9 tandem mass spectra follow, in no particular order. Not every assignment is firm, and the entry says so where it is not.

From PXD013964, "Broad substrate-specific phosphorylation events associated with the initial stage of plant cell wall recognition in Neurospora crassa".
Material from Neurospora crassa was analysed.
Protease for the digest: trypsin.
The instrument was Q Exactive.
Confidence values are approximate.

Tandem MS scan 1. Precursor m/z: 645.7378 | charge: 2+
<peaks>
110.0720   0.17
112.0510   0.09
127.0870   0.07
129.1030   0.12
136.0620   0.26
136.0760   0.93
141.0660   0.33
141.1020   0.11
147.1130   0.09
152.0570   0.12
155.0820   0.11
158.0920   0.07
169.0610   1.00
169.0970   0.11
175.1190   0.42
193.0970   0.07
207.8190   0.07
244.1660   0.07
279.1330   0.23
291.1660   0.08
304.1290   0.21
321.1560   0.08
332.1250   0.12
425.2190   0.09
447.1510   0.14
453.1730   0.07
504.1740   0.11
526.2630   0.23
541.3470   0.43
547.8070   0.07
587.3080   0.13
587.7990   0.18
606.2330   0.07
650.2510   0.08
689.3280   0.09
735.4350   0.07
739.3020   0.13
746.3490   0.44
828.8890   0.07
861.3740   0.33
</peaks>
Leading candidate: (+42.01)-S(+79.97)GYDGYTSYR [very high, 99%]
Matched intensity: 53%
Protein: mRNA cap guanine-N(7) methyltransferase (NCU03971, Q7RZ98)
Fragment assignments:
136.08,immonium Y
158.09,y1-NH3
169.06,b2-H3PO4
175.12,y1
321.16,y2-NH3
332.13,b3-H3PO4
425.22,y3
447.15,b4-H3PO4
504.17,b5-H3PO4
526.26,y4
689.33,y5
746.35,y6
861.37,y7

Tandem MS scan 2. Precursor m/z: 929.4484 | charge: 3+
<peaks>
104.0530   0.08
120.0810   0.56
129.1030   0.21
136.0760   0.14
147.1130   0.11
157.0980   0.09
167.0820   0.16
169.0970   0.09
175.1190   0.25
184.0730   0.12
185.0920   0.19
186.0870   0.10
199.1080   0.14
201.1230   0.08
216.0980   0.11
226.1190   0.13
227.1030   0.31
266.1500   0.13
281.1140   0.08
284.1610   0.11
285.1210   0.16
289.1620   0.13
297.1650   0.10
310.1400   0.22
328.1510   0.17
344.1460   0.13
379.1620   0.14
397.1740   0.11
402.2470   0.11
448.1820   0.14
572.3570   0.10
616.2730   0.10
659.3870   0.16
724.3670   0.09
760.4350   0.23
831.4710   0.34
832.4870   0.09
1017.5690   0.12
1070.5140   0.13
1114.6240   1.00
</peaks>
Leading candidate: SQS(+79.97)YSVGQLDPETSLPSVATSAVLGGR [very low, 35%]; else SQSYSVGQLDPETS(+79.97)LPSVATSAVLGGR [very low, 20%]; else SQSYS(+79.97)VGQLDPETSLPSVATSAVLGGR [very low, 15%]; else SQSYSVGQLDPET(+79.97)SLPSVATSAVLGGR [very low, 10%]
Protein: PSP1 domain-containing protein (NCU01777, Q1K5Q2)
Fragment assignments for the leading candidate:
129.10,internal VG-CO
136.08,immonium Y
157.10,internal VG
167.08,internal PS-H2O
175.12,y1
185.09,internal PS
186.09,internal GQ
199.11,internal PE-CO
201.12,internal SL
216.10,b2
227.10,internal PE
266.15,internal PSV-H2O
284.16,internal PSV
285.12,b3-H3PO4
289.16,y3
310.14,internal PET-H2O
328.15,internal PET
402.25,y4
448.18,b4-H3PO4
572.36,y6
659.39,y7
760.44,y8
831.47,y9
1017.57,y11
1114.62,y12

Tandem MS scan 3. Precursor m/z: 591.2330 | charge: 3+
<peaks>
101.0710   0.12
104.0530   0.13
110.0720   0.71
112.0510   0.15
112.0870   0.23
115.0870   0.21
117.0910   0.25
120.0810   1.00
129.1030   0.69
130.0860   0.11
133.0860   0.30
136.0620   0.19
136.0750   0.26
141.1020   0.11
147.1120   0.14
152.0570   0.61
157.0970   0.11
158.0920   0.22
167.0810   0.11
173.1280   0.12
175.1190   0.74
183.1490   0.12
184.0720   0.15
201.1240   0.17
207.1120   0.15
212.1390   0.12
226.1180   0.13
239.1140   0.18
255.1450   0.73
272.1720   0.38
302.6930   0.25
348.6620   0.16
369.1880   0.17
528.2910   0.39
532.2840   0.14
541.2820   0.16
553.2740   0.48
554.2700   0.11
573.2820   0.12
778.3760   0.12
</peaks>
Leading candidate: THTTMSMDS(+79.97)FGSSFR [very low, 25%]; else THTTMS(+79.97)MDSFGSSFR [very low, 20%]; else THTT(+79.97)MSMDSFGSSFR [very low, 10%]; else THT(+79.97)TMSMDSFGSSFR [very low, 5%]
Fragment assignments for the leading candidate:
104.05,immonium M
110.07,immonium H
112.09,immonium R-NH3
120.08,immonium F
158.09,y1-NH3
175.12,y1
239.11,b2
553.27,y5

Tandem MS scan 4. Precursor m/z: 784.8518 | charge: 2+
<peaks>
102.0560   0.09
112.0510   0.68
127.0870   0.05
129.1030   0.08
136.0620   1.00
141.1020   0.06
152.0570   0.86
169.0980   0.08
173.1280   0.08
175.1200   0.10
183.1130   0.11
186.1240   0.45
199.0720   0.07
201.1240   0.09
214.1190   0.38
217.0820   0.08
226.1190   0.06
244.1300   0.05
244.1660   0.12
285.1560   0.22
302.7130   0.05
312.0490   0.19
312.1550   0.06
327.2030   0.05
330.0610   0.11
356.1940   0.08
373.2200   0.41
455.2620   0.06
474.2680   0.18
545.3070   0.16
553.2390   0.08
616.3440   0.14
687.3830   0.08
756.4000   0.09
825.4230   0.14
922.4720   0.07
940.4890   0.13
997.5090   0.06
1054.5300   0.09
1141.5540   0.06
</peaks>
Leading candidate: LSESGGPSS(+79.97)AAATPTR [high, 85%]; else LSESGGPS(+79.97)SAAATPTR [very low, 15%]
Matched intensity: 36%
Protein: High mobility group protein (NCU02819, V5IQP5)
Fragment assignments for the leading candidate:
102.06,immonium E
173.13,a2
175.12,y1
183.11,b2-H2O
201.12,b2
214.12,internal AAA
226.12,internal AAT-H2O
244.13,internal AAT
312.16,b3-H2O
356.19,y3-NH3
373.22,y3
474.27,y4
545.31,y5
616.34,y6
687.38,y7
756.40,y8-H3PO4
940.49,y10-H3PO4
997.51,y11-H3PO4
1054.53,y12-H3PO4
1141.55,y13-H3PO4

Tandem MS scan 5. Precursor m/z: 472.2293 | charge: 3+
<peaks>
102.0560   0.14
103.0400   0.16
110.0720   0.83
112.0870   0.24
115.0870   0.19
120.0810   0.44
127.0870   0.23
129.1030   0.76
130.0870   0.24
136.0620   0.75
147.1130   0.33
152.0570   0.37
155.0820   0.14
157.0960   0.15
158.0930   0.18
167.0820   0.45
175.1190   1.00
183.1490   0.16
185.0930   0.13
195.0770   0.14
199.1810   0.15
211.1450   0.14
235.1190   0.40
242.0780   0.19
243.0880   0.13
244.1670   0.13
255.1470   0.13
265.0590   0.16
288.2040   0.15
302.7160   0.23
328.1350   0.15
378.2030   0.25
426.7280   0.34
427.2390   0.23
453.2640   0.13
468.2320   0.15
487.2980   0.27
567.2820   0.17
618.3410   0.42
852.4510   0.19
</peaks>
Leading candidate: IPS(+79.97)PSPHMALQR as its M+1 isotope [high, 90%]
Matched intensity: 36%
Fragment assignments:
110.07,immonium H
112.09,immonium R-NH3
158.09,y1-NH3
175.12,y1
183.15,a2
211.15,b2
378.20,y6^2+
426.73,y7^2+
487.30,y4
618.34,y5
852.45,y7

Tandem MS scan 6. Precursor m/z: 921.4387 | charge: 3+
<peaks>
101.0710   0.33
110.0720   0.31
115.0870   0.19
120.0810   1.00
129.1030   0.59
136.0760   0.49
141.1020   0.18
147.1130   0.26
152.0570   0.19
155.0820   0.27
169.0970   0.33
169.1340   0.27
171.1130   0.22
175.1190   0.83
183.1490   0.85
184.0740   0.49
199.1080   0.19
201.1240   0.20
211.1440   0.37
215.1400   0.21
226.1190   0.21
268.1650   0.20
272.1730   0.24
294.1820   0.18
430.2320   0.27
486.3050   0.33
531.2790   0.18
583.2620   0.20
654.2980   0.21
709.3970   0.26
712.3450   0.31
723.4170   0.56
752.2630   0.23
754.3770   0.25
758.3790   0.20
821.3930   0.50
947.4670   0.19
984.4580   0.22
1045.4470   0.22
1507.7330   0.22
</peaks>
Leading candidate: GRANS(+79.97)DAPPVPIPLGQQYSTMAAANR [high, 90%]
Matched intensity: 31%
Protein: Mitotic check point protein (NCU03237, Q7SGT3)
Fragment assignments:
101.07,immonium Q
136.08,immonium Y
175.12,y1
268.17,internal PLG
294.18,internal PPV
583.26,b6-H3PO4
654.30,b7-H3PO4
754.38,y14^2+
821.39,y8
947.47,b10-H3PO4
984.46,y9
1045.45,b10
1507.73,y14

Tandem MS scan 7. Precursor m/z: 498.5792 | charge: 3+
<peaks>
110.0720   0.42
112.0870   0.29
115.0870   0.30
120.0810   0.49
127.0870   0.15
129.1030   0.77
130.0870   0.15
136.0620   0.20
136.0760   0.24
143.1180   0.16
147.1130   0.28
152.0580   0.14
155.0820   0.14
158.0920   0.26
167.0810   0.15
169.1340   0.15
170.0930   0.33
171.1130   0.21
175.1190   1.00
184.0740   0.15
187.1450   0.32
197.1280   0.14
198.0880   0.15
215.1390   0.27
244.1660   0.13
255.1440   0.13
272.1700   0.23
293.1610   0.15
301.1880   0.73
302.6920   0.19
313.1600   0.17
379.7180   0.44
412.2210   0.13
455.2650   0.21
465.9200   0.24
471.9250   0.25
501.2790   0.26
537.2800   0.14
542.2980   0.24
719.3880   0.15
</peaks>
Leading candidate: SRS(+79.97)PVETRPTAGR [moderate, 75%]; else S(+79.97)RSPVETRPTAGR [very low, 15%]
Protein: Phosphatidate cytidylyltransferase (NCU03381, F5HDG6)
Fragment assignments for the leading candidate:
112.09,immonium R-NH3
158.09,y1-NH3
175.12,y1
255.14,b5-H3PO4^2+
313.16,b3-H3PO4
379.72,y7^2+
465.92,p-H3PO4^3+
501.28,y5
542.30,y10^2+

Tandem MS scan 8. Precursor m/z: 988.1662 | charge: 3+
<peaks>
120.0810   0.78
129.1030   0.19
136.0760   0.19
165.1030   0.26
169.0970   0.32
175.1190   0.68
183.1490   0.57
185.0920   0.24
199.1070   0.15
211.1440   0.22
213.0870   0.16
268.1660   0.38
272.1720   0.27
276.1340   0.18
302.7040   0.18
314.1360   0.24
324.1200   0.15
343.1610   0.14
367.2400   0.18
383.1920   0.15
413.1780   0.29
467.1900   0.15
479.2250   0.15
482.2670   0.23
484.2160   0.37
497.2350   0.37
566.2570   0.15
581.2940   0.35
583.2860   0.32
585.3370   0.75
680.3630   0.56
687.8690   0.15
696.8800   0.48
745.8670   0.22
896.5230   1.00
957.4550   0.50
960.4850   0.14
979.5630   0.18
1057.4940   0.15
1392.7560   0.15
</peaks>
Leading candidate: DPTPAVVPSNNAVPIPSGTAT(+79.97)PTLPVVDR [high, 85%]
Matched intensity: 64%
Protein: Enhancer of mRNA-decapping protein 3 (NCU00427, Q7RXT2)
Fragment assignments:
169.10,internal PA
175.12,y1
183.15,internal PI-CO
185.09,a2
199.11,internal PT
211.14,internal PI
213.09,b2
268.17,internal PAV
314.14,b3
343.16,internal PSGT
413.18,internal PSNN
484.22,internal PSNNA
581.29,b6
583.29,internal PSNNAV
585.34,y5
680.36,b7
696.88,y14-H3PO4^2+
745.87,y14^2+
896.52,y8
960.49,b10-H2O
979.56,y9-H3PO4
1392.76,y14-H3PO4

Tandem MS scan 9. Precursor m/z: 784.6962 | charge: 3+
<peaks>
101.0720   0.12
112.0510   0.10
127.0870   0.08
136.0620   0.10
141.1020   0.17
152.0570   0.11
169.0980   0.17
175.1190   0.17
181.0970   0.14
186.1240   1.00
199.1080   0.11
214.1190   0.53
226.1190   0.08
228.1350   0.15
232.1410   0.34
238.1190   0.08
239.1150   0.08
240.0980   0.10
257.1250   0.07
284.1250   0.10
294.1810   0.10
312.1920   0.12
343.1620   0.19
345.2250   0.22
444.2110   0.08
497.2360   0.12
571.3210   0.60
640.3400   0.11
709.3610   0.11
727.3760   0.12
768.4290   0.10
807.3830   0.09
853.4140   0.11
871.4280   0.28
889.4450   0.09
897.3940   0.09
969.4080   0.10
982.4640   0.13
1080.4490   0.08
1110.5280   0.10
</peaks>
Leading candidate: NVETASDPTIVQQGSSS(+79.97)PELGR [high, 85%]
Matched intensity: 72%
Protein: Uncharacterized protein (NCU01283, V5IMD1)
Fragment assignments:
101.07,immonium Q
175.12,y1
181.10,internal PT-H2O
186.12,a2
199.11,internal PT
214.12,b2
228.14,internal VQ
232.14,y2
257.13,internal QQ
294.18,internal PTI-H2O
312.19,internal PTI
343.16,b3
345.23,y3
444.21,b4
497.24,b5-H2O
571.32,y5
640.34,y6-H3PO4
727.38,y7-H3PO4
871.43,y9-H3PO4
897.39,b9-H2O
969.41,y9
1110.53,b11-NH3